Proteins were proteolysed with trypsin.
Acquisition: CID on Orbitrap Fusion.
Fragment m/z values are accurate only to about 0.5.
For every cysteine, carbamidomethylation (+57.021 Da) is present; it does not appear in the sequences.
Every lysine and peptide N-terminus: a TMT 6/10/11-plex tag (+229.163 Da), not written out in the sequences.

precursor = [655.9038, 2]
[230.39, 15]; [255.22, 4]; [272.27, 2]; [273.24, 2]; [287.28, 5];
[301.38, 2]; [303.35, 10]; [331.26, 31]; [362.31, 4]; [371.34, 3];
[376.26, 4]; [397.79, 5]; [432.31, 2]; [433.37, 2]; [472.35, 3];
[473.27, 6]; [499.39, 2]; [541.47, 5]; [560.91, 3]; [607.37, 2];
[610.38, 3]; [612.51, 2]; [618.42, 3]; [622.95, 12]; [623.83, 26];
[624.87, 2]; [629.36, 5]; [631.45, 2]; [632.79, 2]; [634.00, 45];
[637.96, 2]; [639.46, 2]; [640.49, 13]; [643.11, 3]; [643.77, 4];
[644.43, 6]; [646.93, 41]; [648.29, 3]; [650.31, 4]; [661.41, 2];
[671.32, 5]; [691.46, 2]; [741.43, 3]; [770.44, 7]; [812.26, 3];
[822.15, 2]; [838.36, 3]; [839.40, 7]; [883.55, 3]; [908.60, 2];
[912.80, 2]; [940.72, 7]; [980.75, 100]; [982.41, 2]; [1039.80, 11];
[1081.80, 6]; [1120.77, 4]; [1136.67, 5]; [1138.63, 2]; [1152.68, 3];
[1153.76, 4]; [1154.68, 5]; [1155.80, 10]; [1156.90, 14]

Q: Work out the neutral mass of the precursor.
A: 1309.793 Da = 2 × (m/z − 1.00728).

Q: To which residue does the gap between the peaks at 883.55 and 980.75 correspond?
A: The residue matching the gap of 97.20 is proline (P), residue mass 97.05.

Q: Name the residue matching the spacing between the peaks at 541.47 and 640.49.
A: Observed 99.02, residue mass 99.07, matched to valine (V).

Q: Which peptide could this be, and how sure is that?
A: TPLVTAQVPR 99%

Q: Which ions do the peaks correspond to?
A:
  272.27 y2 +PR
  371.34 y3 +V
  499.39 y4 +Q
  671.32 y6 +TA
  770.44 y7 +V
  883.55 y8 +L
  980.75 y9 +P
  331.26 b1 +T
  541.47 b3 +PL
  640.49 b4 +V
  741.43 b5 +T
  940.72 b7 +AQ
  1039.80 b8 +V
  1136.67 b9 +P
  255.22 y2-17
  303.35 a1
  612.51 a4
  646.93 p-18^2

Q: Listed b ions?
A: b1, b3, b4, b5, b7, b8 and b9.

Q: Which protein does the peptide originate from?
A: RanBP2-type domain-containing protein (PAPYR_6827, A0ABQ8UK69), residues 79 to 88.

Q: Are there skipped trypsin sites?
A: Missed cleavages: none.